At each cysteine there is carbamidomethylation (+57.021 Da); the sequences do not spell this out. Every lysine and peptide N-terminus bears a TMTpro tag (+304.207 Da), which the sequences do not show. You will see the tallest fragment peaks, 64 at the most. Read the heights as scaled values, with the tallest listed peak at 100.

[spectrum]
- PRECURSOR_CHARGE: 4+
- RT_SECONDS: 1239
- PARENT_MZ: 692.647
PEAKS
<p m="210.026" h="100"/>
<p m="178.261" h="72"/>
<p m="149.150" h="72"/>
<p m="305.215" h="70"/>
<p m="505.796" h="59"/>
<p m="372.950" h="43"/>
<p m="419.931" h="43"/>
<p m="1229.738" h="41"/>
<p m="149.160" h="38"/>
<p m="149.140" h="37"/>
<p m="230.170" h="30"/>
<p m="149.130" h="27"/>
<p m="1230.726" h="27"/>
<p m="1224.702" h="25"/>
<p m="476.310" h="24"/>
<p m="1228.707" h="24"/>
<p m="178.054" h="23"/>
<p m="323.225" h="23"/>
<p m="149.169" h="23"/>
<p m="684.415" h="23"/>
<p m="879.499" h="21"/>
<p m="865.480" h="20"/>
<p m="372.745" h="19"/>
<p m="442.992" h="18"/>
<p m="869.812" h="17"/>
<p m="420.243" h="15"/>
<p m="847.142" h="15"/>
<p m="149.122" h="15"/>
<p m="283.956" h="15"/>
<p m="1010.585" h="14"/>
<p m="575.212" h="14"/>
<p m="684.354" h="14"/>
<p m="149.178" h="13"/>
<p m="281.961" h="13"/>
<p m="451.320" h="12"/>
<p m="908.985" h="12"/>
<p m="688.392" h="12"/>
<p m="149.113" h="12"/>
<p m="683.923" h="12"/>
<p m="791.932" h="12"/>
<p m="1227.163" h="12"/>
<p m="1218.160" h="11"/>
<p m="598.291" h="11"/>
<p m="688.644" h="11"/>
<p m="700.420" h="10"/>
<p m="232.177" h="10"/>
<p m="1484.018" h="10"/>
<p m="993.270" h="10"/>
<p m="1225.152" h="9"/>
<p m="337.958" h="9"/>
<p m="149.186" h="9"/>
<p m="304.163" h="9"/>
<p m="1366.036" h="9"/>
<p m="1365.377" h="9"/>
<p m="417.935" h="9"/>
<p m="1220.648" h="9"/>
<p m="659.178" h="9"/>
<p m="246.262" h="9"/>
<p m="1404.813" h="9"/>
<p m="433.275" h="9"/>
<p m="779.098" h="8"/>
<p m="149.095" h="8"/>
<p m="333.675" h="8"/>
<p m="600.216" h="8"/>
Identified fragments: 451.320 y1 | 372.745 y3 2+ | 1010.585 y5 | 505.796 y5 2+ | 791.932 y10 2+ | 908.985 y12 2+ | 420.243 b1 | 476.310 b3 2+ | 879.499 b10 2+ | 688.392 precursor-NH3 4+ | 305.215 intact tag | 688.644 precursor-NH3 4+ isotope
Top candidate: DVKPHNVMIDHEHRK
Confidence: good
PTMs: only the fixed ones
Calculated mass: 2766.5533 Da
Intensity explained: 21%
Cleavages seen: 6 of 14
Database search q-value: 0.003
Source protein: Casein kinase II subunit alpha (Csnk2a1, Q60737)
Residues: 156-170
Measured neutral mass: 2766.559 Da
Order not shown by the fragments: V2-K3, P4-H5, N6-D10, H11-E12, H13-R14

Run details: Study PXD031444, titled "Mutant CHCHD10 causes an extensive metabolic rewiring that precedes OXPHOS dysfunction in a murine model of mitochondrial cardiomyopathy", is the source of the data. The sample was obtained from Mus musculus. Sample details: material: heart. Proteolysis: trypsin. Instrument used: Orbitrap Fusion Lumos. Fragmentation used: HCD.